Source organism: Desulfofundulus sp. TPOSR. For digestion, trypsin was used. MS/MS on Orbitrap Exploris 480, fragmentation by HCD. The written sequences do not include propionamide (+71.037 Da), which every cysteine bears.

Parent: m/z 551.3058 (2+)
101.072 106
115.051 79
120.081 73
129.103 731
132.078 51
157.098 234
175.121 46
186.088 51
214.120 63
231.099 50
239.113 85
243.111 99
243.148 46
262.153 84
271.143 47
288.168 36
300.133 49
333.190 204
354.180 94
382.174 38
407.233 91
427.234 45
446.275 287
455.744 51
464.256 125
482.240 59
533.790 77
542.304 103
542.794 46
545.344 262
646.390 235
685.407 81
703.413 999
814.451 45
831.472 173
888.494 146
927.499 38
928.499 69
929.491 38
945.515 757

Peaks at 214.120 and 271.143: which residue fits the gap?
A residue mass of 57.021, that of glycine (G), matches the observed gap of 57.023.

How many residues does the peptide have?
Number of residues: 12.

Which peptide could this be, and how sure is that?
1. GVGGQGTVLASR (prob. 0.99)

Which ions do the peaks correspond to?
101.072 -> imm. Q | 115.051 -> internal-GG | 129.103 -> a(2) | 157.098 -> b(2) | 175.121 -> y(1) | 186.088 -> internal-GQ | 214.120 -> b(3) | 243.111 -> internal-GGQ | 243.148 -> a(4) | 262.153 -> y(2) | 271.143 -> b(4) | 300.133 -> internal-GGQG | 333.190 -> y(3) | 382.174 -> b(5)-NH3 | 407.233 -> y(8)-H2O²⁺ | 446.275 -> y(4) | 464.256 -> y(10)-H2O²⁺ | 542.304 -> precursor-H2O²⁺ | 542.794 -> precursor-NH3²⁺ | 545.344 -> y(5) | 646.390 -> y(6) | 685.407 -> y(7)-H2O | 703.413 -> y(7) | 814.451 -> y(8)-NH3 | 831.472 -> y(8) | 888.494 -> y(9) | 927.499 -> b(11) | 945.515 -> y(10)

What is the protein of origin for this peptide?
Indolepyruvate ferredoxin oxidoreductase beta subunit (SAMN02745219_00226, A0A1M6API0, Desulfofundulus thermosubterraneus), residues 9 to 20.